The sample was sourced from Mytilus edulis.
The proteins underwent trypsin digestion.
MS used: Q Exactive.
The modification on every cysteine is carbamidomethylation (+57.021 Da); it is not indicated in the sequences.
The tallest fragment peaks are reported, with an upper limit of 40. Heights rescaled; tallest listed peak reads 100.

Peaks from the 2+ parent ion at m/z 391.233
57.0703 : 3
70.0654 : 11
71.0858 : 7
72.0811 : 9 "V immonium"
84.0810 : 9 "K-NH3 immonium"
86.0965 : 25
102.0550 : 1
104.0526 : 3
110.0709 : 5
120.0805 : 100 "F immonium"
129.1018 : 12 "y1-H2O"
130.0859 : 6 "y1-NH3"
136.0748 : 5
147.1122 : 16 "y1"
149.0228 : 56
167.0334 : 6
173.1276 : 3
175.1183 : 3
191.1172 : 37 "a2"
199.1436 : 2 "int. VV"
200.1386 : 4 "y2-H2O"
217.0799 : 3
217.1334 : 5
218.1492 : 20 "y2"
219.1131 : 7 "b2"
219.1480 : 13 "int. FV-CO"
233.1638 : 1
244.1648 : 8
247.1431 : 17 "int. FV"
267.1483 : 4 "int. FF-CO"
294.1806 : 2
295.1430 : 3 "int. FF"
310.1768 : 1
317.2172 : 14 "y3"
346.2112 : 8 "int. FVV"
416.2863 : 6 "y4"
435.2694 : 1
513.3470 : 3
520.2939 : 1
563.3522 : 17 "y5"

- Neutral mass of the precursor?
  The neutral mass is 780.451 Da, from (m/z − 1.00728) × 2.

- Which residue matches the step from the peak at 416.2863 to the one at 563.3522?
  The peaks are 147.0659 apart, matching phenylalanine (F) with residue mass 147.0684.

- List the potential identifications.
  AFFVVAK (very high, 99%)

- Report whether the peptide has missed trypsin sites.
  Zero.

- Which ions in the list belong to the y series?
  y1, y2, y3, y4 and y5.

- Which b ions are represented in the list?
  b2.

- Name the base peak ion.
  The peak at m/z 120.0805 is F immonium: the immonium ion of phenylalanine.